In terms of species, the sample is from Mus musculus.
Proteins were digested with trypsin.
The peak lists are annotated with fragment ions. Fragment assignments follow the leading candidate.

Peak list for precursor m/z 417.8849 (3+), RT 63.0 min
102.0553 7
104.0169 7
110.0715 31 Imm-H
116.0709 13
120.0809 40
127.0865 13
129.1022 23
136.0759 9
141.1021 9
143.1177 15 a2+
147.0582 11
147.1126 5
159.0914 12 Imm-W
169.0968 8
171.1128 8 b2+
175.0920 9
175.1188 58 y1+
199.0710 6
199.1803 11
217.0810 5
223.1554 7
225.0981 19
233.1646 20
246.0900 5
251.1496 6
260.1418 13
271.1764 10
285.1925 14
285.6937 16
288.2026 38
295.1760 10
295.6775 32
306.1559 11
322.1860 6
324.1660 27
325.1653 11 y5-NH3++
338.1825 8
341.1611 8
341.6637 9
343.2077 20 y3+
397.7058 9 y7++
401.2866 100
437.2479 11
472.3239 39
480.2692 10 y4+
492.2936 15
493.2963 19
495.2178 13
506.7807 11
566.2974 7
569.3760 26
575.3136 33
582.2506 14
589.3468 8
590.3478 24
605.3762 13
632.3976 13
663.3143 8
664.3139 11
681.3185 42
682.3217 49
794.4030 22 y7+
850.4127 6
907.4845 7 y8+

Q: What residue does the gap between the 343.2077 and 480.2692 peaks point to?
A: The gap amounts to 137.0615; the matching residue is histidine (H) at residue mass 137.0589.

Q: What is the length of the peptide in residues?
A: 11 residues long.

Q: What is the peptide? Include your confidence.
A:
#1 VAC(+71.04)IGAWHPAR, very likely

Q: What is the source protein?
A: Large ribosomal subunit protein uL3-like (Rpl3l, E9PWZ3), residues 251 to 261 (not unique: other genes encoding it, 1).

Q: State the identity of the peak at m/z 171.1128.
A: The ion b2+ gives the peak at m/z 171.1128; it corresponds to the first 2 residues (VA), charge 1+.

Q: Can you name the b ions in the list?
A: b2.